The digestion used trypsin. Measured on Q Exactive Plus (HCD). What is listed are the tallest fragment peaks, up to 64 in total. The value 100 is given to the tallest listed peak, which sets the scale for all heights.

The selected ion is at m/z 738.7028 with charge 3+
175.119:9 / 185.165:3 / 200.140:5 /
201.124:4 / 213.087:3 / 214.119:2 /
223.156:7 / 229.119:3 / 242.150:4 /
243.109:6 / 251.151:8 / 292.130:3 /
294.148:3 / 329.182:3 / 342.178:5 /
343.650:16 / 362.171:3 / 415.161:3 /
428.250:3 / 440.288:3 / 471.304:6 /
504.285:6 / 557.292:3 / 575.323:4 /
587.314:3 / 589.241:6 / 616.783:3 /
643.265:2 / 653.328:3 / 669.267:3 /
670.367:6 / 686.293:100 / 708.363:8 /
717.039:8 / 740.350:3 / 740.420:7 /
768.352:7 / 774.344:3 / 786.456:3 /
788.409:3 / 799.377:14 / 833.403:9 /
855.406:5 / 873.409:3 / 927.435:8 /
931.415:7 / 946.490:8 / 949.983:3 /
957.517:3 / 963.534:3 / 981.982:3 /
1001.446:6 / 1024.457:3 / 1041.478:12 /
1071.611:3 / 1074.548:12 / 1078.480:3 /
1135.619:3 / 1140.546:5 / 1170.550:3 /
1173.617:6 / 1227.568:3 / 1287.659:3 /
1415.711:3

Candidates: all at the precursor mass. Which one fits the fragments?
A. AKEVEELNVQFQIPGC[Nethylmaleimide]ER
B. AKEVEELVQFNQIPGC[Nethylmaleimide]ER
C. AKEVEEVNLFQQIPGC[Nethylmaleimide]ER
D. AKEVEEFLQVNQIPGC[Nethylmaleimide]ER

Candidate D, AKEVEEFLQVNQIPGC[Nethylmaleimide]ER. Matches (b and y ions) = 13 for A, 16 for B, 13 for C and 20 for D.

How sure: firm
Peak assignments:
175.119: y1
589.241: y4
686.293: y5
343.650: y5^2
799.377: y6
927.435: y7
1041.478: y8
1140.546: y9
200.140: b2
329.182: b3
428.250: b4
557.292: b5
833.403: b7
946.490: b8
1074.548: b9
1173.617: b10
587.314: b10^2
1287.659: b11
1415.711: b12
708.363: b12^2
669.267: y5-17
1024.457: y8-17
201.124: EV-28 internal
214.119: VN internal
229.119: EV internal
242.150: LQ internal
243.109: NQ internal
342.178: QVN internal